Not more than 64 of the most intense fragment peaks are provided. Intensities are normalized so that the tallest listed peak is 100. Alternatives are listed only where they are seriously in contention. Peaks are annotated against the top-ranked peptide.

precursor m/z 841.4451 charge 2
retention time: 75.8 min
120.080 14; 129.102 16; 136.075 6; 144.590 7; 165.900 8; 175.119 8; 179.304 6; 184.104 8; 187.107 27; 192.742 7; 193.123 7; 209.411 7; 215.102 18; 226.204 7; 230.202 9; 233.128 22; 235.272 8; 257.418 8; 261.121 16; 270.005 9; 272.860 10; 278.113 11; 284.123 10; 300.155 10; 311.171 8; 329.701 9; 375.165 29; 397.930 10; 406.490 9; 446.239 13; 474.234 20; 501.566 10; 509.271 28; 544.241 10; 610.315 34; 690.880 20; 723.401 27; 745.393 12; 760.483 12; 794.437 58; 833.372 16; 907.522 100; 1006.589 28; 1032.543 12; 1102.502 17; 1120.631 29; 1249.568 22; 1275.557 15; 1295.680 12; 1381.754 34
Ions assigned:
y4: 509.271
y5: 610.315
y6: 723.401
y7: 794.437
y8: 907.522
y9: 1006.589
y10: 1120.631
y12^2: 690.880
b2: 215.102
y1-H2O: 129.102
b3-H2O: 284.123
b5-H2O: 544.241
a2: 187.107
int. PY-CO: 233.128
int. PY: 261.121
int. YN: 278.113
int. PYN: 375.165
int. PYNV: 474.234
imm(F): 120.080
imm(Y): 136.075
Match: DVSPYNVLAITFTNK
Match probability: 99%
Modifications: none
Chemical formula: C77H120N18O24
Intensity explained: 61%
From protein: ATP-dependent DNA helicase PcrA (pcrA, P64318)
Residues: 49-63

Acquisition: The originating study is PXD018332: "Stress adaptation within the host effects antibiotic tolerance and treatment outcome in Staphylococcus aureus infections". The sample under study is from Staphylococcus aureus. The study asks how host-mediated stress (acidic pH, neutrophils, murine abscesses) and antibiotic treatment promote antibiotic-tolerant persisters in Staphylococcus aureus. Proteomics of insoluble protein fractions was used to link protein aggregation with dormancy and regrowth. Experimental condition: extract: insoluble protein fraction, trypsin digest. The protein sample was treated with trypsin for digestion. Acquisition was done on Q Exactive.